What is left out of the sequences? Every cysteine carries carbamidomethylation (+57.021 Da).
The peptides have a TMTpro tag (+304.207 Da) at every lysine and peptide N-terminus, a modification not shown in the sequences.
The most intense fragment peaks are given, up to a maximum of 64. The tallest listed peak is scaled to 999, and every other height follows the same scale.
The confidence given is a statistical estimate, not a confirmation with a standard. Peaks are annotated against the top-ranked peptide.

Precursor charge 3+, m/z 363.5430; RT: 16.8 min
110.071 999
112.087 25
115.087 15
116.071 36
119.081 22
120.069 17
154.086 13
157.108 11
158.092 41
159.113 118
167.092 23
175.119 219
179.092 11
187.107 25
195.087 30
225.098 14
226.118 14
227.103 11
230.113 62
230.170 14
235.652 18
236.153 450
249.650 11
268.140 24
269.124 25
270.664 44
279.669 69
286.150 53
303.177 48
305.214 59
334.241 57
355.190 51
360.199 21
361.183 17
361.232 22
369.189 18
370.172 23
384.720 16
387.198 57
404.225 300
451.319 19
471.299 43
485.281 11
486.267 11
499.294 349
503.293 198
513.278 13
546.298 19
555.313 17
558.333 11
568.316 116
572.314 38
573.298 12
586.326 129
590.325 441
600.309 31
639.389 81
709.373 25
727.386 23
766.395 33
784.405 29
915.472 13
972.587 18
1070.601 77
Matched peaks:
  175.12 y1
  303.18 y2
  404.23 y3
  503.29 y4
  590.33 y5
  727.39 y6
  499.29 b2
  586.33 b3
  157.11 y1-H2O
  158.09 y1-NH3
  286.15 y2-NH3
  387.20 y3-NH3
  485.28 y4-H2O
  486.27 y4-NH3
  572.31 y5-H2O
  573.30 y5-NH3
  709.37 y6-H2O
  355.19 y6-H2O++
  568.32 b3-H2O
  384.72 b5-H2O++
  334.24 a1
  471.30 a2
  558.33 a3
  159.11 SV-CO internal
  187.11 SV internal
  225.10 HS internal
  230.11 TQ internal
  110.07 imm(H)
  112.09 imm(R-NH3)
  305.21 tag ion
Peptide candidates:
  GHSVTQR (confidence 99%)
PTMs: only the fixed ones
Chemical formula: C39[13C]7H78N14[15N]2O14
Explained intensity: 73%
Backbone bonds with an ion: 6 of 6

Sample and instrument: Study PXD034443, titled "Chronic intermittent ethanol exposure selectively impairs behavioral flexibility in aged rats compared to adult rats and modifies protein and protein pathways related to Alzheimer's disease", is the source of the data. The sample analysed here came from Rattus norvegicus. Proteolysis was carried out with trypsin. The experiment used Q Exactive HF as its mass spectrometer.